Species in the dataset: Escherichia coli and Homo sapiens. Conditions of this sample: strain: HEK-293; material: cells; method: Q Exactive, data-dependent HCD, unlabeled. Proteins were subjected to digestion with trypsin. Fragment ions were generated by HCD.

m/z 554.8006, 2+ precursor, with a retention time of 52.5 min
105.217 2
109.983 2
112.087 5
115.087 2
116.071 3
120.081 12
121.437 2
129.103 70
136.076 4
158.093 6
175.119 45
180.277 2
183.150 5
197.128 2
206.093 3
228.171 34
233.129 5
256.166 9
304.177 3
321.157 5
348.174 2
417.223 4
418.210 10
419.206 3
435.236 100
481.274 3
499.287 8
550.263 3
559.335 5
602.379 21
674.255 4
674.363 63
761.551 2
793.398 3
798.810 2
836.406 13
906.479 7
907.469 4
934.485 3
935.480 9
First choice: (+57.02)-VVFRDPYR
Reliability: favoured, 70%
Not ruled out: another sequence or form - outside chance, 30%
Observed mass: 1107.587 Da
Interpreted peaks: 175.119 -> y1; 435.236 -> y3; 550.263 -> y4; 256.166 -> b2; 559.335 -> b4; 674.363 -> b5; 934.485 -> b7; 158.093 -> y1-NH3; 321.157 -> y2-NH3; 417.223 -> y3-H2O; 418.210 -> y3-NH3; 836.406 -> y6-NH3; 935.480 -> y7-NH3; 129.103 -> a1; 228.171 -> a2; 906.479 -> a7; 304.177 -> internal FR; 419.206 -> internal FRD; 112.087 -> imm R-NH3; 120.081 -> imm F; 136.076 -> imm Y